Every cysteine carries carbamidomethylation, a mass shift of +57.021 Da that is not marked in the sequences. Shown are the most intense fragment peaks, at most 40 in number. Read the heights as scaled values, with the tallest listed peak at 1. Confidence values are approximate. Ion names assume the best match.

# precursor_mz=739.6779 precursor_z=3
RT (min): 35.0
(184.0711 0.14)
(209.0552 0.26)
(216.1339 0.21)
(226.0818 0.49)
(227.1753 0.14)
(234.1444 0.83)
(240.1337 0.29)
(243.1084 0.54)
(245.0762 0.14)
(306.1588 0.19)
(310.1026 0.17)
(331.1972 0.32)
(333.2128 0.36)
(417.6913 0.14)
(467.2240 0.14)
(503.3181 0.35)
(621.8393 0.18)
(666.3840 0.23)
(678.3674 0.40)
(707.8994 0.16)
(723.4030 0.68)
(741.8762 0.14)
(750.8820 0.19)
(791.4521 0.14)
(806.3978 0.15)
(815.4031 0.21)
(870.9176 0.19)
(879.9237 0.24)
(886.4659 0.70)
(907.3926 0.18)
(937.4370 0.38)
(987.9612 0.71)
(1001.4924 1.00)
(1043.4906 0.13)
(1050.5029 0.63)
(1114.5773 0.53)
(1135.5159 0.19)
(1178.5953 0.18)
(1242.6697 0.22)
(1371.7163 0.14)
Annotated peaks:
| m/z | ion |
|---|---|
| 234.1444 | y2 |
| 333.2128 | y3 |
| 503.3181 | y5 |
| 666.3840 | y6 |
| 723.4030 | y7 |
| 886.4659 | y8 |
| 1001.4924 | y9 |
| 1114.5773 | y10 |
| 1242.6697 | y11 |
| 621.8393 | y11^2 |
| 1371.7163 | y12 |
| 750.8820 | y13^2 |
| 815.4031 | y14^2 |
| 879.9237 | y15^2 |
| 937.4370 | y16^2 |
| 987.9612 | y17^2 |
| 243.1084 | b2 |
| 216.1339 | y2-18 |
| 741.8762 | y13-18^2 |
| 806.3978 | y14-18^2 |
| 870.9176 | y15-18^2 |
| 226.0818 | b2-17 |
| 245.0762 | int(DE) |
ID: NQTDEEEEKIDYGYGLVSK
P(correct): 99%
Modifications: none | Theoretical neutral mass: 2216.0121 Da | Intensity explained: 70% | Cleavages seen: 15 of 18 | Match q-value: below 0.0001 | Organism: Chaetomium thermophilum | Precursor neutral mass: 2216.012 Da

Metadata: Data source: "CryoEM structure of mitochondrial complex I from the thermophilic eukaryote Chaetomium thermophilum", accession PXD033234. Origin (species): Thermochaetoides thermophila. Mitochondrial complex I was purified from the thermophilic fungus Chaetomium thermophilum for a cryo-EM structure study. A single proteomic run checks the protein composition of the purified complex. The proteins underwent trypsin digestion. Fragmentation: HCD; instrument: Orbitrap Fusion Lumos.